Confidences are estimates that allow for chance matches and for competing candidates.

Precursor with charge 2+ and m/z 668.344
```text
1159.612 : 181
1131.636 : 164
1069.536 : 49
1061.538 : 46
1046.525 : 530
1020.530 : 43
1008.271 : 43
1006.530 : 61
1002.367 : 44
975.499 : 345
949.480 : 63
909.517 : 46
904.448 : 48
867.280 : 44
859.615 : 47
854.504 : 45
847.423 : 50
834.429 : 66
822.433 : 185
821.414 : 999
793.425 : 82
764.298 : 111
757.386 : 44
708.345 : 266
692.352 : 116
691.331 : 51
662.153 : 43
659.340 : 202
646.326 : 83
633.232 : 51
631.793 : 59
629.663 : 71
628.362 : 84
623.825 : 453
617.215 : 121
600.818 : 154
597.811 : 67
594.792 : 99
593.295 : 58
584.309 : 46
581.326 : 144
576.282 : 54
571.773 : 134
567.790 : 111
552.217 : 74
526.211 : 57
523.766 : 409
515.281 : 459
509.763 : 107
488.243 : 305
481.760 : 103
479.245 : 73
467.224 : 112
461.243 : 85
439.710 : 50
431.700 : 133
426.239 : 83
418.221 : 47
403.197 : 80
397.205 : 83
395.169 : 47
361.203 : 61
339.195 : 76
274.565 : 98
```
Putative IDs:
* AVGHLDDLPGALSA: very strong, 99%
Modified residues: none | Theoretical neutral mass: 1334.6830 Da | Intensity explained: 53% | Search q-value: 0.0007 | Cleavage: one end was not made by the enzyme | Residues the ladder does not order: A1-D6, P9-G10
Peak identities:
361.203	y4
479.245	b10-H2O 2+
488.243	b10 2+
515.281	y6
523.766	b11 2+
593.295	b6
623.825	b13 2+
628.362	y7
659.340	precursor-H2O 2+
708.345	b7
821.414	b8
975.499	b10
1046.525	b11
1159.612	b12

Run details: The origin of the sample is Sus scrofa domesticus. Sample details: material: wound fluid from dressing; time: 24 hours post infection (day 1); extract: endogenous peptides (30 kDa filtrate). The sample was digested using trypsin. Instrument for these spectra: timsTOF HT.